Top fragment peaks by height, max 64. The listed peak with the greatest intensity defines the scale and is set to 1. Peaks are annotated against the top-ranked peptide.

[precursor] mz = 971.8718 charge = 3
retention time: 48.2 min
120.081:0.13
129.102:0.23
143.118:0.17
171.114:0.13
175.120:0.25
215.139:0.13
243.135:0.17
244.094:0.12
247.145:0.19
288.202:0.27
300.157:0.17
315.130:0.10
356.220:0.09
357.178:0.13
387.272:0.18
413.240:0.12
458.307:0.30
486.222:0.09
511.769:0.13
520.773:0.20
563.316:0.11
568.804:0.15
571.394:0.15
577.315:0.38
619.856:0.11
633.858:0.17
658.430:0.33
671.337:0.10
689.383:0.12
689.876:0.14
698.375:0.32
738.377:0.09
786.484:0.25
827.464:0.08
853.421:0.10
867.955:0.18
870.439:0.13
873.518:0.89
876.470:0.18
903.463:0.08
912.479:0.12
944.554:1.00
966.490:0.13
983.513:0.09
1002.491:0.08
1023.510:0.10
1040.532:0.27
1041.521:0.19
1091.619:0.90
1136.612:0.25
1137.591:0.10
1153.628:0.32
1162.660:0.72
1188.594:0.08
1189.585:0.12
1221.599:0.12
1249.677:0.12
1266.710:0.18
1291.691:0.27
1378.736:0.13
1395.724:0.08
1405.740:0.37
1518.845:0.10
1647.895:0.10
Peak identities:
175.120: y1 +R
288.202: y2 +I
387.272: y3 +V
458.307: y4 +A
571.394: y5 +L
658.430: y6 +S
786.484: y7 +Q
873.518: y8 +S
944.554: y9 +A
1091.619: y10 +F
1162.660: y11 +A
1291.691: y12 +E
1405.740: y13 +N
1518.845: y14 +L
1647.895: y15 +E
870.439: b8
983.513: b9 +L
1040.532: b10 +G
520.773: b10 2+
1153.628: b11 +L
577.315: b11 2+
1266.710: b12 +I
633.858: b12 2+
1395.724: b13 +E
698.375: b13 2+
876.470: b16 2+ +LNE
738.377: b7-NH3
853.421: b8-NH3
966.490: b9-NH3
1023.510: b10-NH3
511.769: b10-H2O 2+
1136.612: b11-NH3
568.804: b11-NH3 2+
1249.677: b12-NH3
1378.736: b13-NH3
689.383: b13-H2O 2+
689.876: b13-NH3 2+
867.955: b16-NH3 2+
903.463: b17-NH3 2+
143.118: int(GL-CO)
171.114: int(GL)
215.139: int(IE-CO)
243.135: int(IE)
244.094: int(NE)
315.130: int(NEA)
356.220: int(LIE)
357.178: int(ELN)
413.240: int(GLIE)
486.222: int(QEDL)
120.081: F immonium
Leading candidate: QAGLKQEDLGLIELNEAFASQSLAVIR 90%
Mods: none
Calculated monoisotopic mass: 2912.5607 Da
Share of listed intensity explained: 87%
Bond coverage: 19 of 26
Protein: Acetyl-CoA acetyltransferase (Celly_2544, F0RIL7)
Species: Cellulophaga lytica
Order not fixed by the main ion series: Q1-D8

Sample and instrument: Species listed for the study: Cellulophaga lytica and Pseudosulfitobacter pseudonitzschiae. Sample details: material: cells from agar colonies; medium: RMAR agar (1.2% agar). The protease here was trypsin. Mass spectrometer Orbitrap Exploris 480, fragmentation HCD.